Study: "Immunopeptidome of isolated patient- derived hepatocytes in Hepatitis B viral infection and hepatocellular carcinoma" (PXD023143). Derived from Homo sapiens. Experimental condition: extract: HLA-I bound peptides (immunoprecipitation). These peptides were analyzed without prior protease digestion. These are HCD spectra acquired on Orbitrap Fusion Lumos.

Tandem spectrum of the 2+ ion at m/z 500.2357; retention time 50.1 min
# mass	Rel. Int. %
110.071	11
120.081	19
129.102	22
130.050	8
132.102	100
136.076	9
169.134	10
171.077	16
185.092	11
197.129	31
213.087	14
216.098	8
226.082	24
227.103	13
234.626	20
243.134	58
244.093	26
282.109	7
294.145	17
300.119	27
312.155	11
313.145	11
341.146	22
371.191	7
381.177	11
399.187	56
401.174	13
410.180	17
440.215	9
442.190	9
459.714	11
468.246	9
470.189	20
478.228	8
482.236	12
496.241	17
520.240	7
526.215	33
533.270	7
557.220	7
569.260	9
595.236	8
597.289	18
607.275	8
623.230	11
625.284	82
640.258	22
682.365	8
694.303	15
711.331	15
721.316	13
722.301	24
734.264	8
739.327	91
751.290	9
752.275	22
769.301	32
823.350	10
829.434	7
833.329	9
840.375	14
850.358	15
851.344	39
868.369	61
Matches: {"VPDSPENEL": "60%", "PVDSPENEL": "40%"}
These differ by one swap of neighbours.
Neutral mass: 998.457 Da
What each peak is for the leading candidate: y_1 (132.102), b_2 (197.129), b_3 (312.155), b_4 (399.187), b_5 (496.241), b_6 (625.284), b_7 (739.327), b_8 (868.369), y_2-18 (243.134), b_3-18 (294.145), b_4-18 (381.177), b_5-18 (478.228), b_6-18 (607.275), b_7-18 (721.316), b_7-17 (722.301), b_8-18 (850.358), b_8-17 (851.344), a_2 (169.134), a_4 (371.191), a_5 (468.246), a_6 (597.289), a_7 (711.331), a_8 (840.375), internal SP (185.092), internal PD (213.087), internal EN-28 (216.098), internal EN-18 (226.082), internal PE (227.103), internal EN (244.093), internal PDS-18 (282.109), internal PDS (300.119), internal PEN (341.146), internal PENE (470.189), internal PDSPE (526.215), internal PDSPEN (640.258)